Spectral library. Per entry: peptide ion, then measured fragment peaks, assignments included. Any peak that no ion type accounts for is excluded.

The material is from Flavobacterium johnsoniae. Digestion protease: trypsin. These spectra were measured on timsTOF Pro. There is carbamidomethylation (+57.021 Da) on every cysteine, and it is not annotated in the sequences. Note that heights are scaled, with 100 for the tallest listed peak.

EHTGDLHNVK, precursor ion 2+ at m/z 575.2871
{267.11, 7.1} [b2]  {368.15, 20.4} [b3]  {407.17, 14.8} [b4-H2O]  {423.20, 25.2} [int GDLH]
{443.70, 14.2} [b8-H2O²⁺]  {493.23, 13.9} [b9-H2O²⁺]  {497.29, 32.1} [y4]  {501.76, 42.6} [y9-H2O²⁺]
{610.37, 14.9} [y5]  {653.29, 7.6} [b6]  {725.39, 21.0} [y6]  {765.40, 35.1} [y7-NH3]
{772.34, 16.9} [b7-H2O]  {782.42, 37.1} [y7]  {883.46, 100.0} [y8]  {904.39, 15.2} [b8]
{1003.45, 29.3} [b9]
Confidence in the match: confident

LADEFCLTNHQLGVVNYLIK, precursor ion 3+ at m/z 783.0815
{300.16, 3.9} [b3]  {429.20, 2.2} [b4]  {576.26, 1.9} [b5]  {642.37, 1.5} [y11²⁺]
{650.39, 1.2} [y5]  {699.39, 3.3} [y12²⁺]  {718.29, 1.1} [b6-H2O]  {721.84, 6.1} [b12²⁺]
{749.45, 1.3} [y6]  {777.41, 4.5} [parent-NH3³⁺]  {848.53, 2.2} [y7]  {905.54, 10.5} [y8]
{906.45, 2.4} [b16²⁺]  {960.02, 2.7} [y16²⁺]  {1024.54, 4.6} [y17²⁺]  {1073.54, 1.3} [y18-NH3²⁺]
{1082.05, 2.4} [y18²⁺]  {1146.69, 2.2} [y10]  {1329.59, 8.5} [b11]  {1498.84, 13.2} [y13]
{1771.95, 24.7} [y15]  {1919.02, 28.6} [y16]  {2163.10, 58.4} [y18]  {2216.10, 1.8} [y19-H2O]
{2234.10, 28.3} [y19]  {2347.22, 100.0} [parent]
Confidence in the match: confident

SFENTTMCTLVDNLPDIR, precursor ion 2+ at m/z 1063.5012
{288.21, 22.1} [y2]  {500.29, 100.0} [y4]  {579.24, 8.6} [b5]  {613.36, 31.3} [y5]
{663.26, 26.4} [b6-NH3]  {680.30, 13.8} [b6]  {727.40, 11.9} [y6]  {842.44, 65.6} [y7]
{872.93, 26.3} [y15-H2O²⁺]  {923.48, 17.9} [y8-H2O]  {971.36, 6.8} [b8]  {1010.99, 9.7} [y17-H2O²⁺]
{1072.41, 15.9} [b9]  {1266.54, 9.5} [b11-H2O]  {1315.69, 9.6} [y11]
Confidence in the match: confident

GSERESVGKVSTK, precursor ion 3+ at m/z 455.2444
{335.19, 16.5} [y3]  {359.73, 3.4} [y7²⁺]  {372.22, 4.7} [int SVGK]  {430.20, 7.0} [b4]
{434.26, 33.8} [y4]  {506.76, 4.6} [b10-NH3²⁺]  {515.27, 11.8} [b10²⁺]  {562.35, 5.4} [y5]
{600.31, 8.1} [b12-H2O²⁺]  {601.36, 12.5} [y6-H2O]  {610.34, 9.8} [y11²⁺]  {619.38, 100.0} [y6]
{628.27, 28.8} [b6-H2O]  {646.28, 56.4} [b6]  {653.85, 3.4} [y12²⁺]  {717.35, 53.6} [a7]
{728.32, 2.9} [b7-NH3]  {745.35, 43.5} [b7]  {802.37, 50.8} [b8]  {916.51, 3.4} [y9-H2O]
{934.51, 2.6} [y9]  {1073.59, 8.6} [y10-NH3]  {1116.57, 14.8} [b11]  {1202.66, 13.1} [y11-NH3]
Confidence in the match: confident